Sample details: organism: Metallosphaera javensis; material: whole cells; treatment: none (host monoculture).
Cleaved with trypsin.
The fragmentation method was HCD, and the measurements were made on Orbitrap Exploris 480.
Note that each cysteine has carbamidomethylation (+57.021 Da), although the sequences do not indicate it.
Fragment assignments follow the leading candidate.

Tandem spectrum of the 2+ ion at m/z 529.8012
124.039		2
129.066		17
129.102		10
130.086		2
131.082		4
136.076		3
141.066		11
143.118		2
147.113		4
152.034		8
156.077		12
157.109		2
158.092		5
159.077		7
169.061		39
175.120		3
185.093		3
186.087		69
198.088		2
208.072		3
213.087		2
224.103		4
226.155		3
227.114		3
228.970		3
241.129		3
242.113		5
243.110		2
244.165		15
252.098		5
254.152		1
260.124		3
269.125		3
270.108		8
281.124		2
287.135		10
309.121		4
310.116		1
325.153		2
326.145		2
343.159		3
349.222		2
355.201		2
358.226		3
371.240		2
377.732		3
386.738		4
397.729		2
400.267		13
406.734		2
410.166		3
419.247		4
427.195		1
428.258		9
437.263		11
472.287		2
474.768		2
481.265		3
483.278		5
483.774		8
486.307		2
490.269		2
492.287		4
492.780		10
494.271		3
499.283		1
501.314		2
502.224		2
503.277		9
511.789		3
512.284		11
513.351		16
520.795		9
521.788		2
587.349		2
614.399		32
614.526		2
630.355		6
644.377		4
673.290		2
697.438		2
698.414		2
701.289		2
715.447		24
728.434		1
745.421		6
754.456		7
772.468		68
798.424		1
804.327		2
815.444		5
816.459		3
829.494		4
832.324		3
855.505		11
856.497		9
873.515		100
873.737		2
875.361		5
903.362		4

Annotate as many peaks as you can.
- 147.113: y1
- 244.165: y2
- 400.267: y3
- 513.351: y4
- 614.399: y5
- 715.447: y6
- 358.226: y6++
- 772.468: y7
- 386.738: y7++
- 873.515: y8
- 437.263: y8++
- 186.087: b2
- 287.135: b3
- 815.444: b8
- 129.102: y1-H2O
- 130.086: y1-NH3
- 226.155: y2-H2O
- 697.438: y6-H2O
- 698.414: y6-NH3
- 349.222: y6-H2O++
- 754.456: y7-H2O
- 377.732: y7-H2O++
- 855.505: y8-H2O
- 856.497: y8-NH3
- 428.258: y8-H2O++
- 492.287: y9-H2O++
- 492.780: y9-NH3++
- 169.061: b2-NH3
- 269.125: b3-H2O
- 270.108: b3-NH3
- 326.145: b4-H2O
- 427.195: b5-H2O
- 158.092: a2
- 520.795: precursor-H2O++
- 131.082: int TG-CO
- 141.066: int TG-H2O
- 159.077: int TG
- 242.113: int TGT-H2O
- 260.124: int TGT
- 371.240: int TIR
- 472.287: int TTIR

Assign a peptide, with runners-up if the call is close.
* GQTGTTIRPK: 99%

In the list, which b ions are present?
b2, b3 and b8.